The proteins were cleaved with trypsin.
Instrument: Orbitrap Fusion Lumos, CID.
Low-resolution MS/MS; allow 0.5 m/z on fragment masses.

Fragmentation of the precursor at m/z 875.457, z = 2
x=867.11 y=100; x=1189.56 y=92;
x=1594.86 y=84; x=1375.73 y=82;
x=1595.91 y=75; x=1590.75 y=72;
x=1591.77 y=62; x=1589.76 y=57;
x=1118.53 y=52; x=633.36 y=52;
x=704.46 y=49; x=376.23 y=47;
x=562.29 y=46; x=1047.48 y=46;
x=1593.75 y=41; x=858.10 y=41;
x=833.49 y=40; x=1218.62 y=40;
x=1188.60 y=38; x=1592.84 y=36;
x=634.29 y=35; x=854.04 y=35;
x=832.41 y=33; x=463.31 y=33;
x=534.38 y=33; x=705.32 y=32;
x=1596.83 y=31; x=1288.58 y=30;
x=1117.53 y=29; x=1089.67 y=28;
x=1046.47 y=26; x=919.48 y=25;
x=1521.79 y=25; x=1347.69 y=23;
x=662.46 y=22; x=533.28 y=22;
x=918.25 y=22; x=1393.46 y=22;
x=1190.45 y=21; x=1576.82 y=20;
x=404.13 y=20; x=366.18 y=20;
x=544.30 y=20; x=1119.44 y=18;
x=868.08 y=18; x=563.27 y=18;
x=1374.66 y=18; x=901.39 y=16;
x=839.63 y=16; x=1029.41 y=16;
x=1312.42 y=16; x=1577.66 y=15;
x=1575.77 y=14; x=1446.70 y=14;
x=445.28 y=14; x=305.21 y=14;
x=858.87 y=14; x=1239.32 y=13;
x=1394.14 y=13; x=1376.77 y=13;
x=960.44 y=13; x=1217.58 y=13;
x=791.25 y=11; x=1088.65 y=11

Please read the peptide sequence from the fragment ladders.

For the precursor at m/z 875.457 in charge state 2+, the neutral mass is 1748.899 Da.

y ions in order from the C-terminus, measured from water plus a proton (19.018):
y(n) 404.13: +385.11 = residues not identified by this step
y(n) 533.28: +129.15 = E
y(n) 662.46: +129.18 = E
y(n) 1046.47: +384.01 = residues not identified by this step
y(n) 1117.53: +71.06 = A
y(n) 1188.60: +71.07 = A
y(n) 1374.66: +186.06 = a gap consistent with W, or A + D, or E + G, or S + V
Delta mass, final y ion to intact peptide (MH+): 375.25 = A with the terminal +304.21

With a proton (1.007) as the starting point, the b ladder from the N-terminus reads:
b1 376.23: +375.22 = A with the terminal +304.21
b2 463.31: +87.08 = S
b3 562.29: +98.98 = V
b4 633.36: +71.07 = A
b5 704.46: +71.10 = A
b6 832.41: +127.95 = Q
b7 960.44: +128.03 = Q
b8 1088.65: +128.21 = Q
b9 1217.58: +128.93 = E
b(n) 1575.77: +358.19 = residues not identified by this step
Between the last b ion and the whole peptide (MH+ - H2O): 156.13 = R

Across the two ladders, b 1575.77 to the complement of y 404.13: 228.99 = a gap consistent with D + N, or Q + T

Together the steps give (+304.21)-ASVAAQQQEE[gap 228.99]R, with each open stretch written as its mass.

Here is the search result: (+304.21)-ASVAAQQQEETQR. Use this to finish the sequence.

228.99 Da is TQ, whose residues add up to 229.106.
Total: 1748.898 Da calculated, 1748.899 Da from the precursor.

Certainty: firm, 99%
Matched peaks: b1 376.23 | y3 404.13 | b2-H2O 445.28 | b2 463.31 | y4 533.28 | a3 534.38 | b3-H2O 544.30 | b3 562.29 | b3 isotope 563.27 | b4 633.36 | y5 662.46 | b5 704.46 | b6 832.41 | y7-NH3 901.39 | b7 960.44 | y8-NH3 1029.41 | y8 1046.47 | b8 1088.65 | y9 1117.53 | y10 1188.60 | b9 1217.58 | y12 1374.66 | b12 1575.77